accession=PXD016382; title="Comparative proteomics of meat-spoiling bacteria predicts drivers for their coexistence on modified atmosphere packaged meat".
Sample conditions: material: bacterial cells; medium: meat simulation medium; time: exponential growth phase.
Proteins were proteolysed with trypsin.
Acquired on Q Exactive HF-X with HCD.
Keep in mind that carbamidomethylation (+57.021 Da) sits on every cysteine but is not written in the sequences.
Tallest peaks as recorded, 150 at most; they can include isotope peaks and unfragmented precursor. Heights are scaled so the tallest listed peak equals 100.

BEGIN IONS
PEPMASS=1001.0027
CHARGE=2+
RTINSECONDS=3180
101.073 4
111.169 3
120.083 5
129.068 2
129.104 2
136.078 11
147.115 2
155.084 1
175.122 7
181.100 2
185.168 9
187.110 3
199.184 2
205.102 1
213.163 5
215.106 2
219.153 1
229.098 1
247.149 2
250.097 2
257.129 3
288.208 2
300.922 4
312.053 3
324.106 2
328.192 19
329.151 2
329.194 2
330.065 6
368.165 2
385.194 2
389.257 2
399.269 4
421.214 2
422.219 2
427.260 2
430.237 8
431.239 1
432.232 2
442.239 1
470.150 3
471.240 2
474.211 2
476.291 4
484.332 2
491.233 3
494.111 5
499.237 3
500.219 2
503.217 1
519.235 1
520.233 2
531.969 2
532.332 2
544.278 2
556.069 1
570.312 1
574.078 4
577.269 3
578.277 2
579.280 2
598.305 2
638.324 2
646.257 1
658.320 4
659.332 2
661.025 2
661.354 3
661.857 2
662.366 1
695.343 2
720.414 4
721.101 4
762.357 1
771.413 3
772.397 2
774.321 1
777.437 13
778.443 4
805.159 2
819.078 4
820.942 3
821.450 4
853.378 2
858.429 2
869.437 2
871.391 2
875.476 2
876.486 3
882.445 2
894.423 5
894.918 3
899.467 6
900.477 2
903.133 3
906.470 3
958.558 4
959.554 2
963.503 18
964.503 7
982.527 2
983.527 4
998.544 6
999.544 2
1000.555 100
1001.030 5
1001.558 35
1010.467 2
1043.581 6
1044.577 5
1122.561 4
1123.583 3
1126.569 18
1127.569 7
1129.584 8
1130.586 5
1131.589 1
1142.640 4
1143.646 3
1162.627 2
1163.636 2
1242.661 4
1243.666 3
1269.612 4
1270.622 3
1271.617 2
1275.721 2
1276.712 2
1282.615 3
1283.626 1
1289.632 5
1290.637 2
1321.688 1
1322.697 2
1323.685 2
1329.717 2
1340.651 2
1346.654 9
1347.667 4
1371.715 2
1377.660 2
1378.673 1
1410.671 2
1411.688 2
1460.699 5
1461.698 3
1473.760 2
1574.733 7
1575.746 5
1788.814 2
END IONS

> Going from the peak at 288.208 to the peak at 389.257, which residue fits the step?
A residue mass of 101.048, that of threonine (T), matches the observed gap of 101.049.

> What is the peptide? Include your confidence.
VIDVNNGYYGEGPFSTIR
Match confidence: 99%

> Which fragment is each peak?
175.12 y1 | 288.21 y2 | 389.26 y3 | 476.29 y4 | 720.41 y6 | 777.44 y7 | 906.47 y8 | 963.50 y9 | 1126.57 y10 | 1289.63 y11 | 1346.65 y12 | 1460.70 y13 | 1574.73 y14 | 213.16 b2 | 328.19 b3 | 427.26 b4 | 638.32 b6-NH3 | 695.34 b7-NH3 | 185.17 a2 | 399.27 a4 | 155.08 internal GP | 187.11 internal DV-CO | 215.11 internal DV | 229.10 internal NN | 329.15 internal DVN | 442.24 internal IDVN | 120.08 imm. F | 136.08 imm. Y | 329.19 b3 M+1 | 778.44 y7 M+1 | 964.50 y9 M+1 | 1127.57 y10 M+1 | 1290.64 y11 M+1 | 1347.67 y12 M+1 | 1461.70 y13 M+1 | 1575.75 y14 M+1

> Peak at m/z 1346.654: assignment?
m/z: 1346.654 | Ion: y12 | Description: the last 12 residues (GYYGEGPFSTIR), charge 1+

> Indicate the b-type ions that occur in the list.
b2, b3 and b4.

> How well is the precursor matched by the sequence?
Calculated m/z: 1000.9893; error: +13.4 ppm.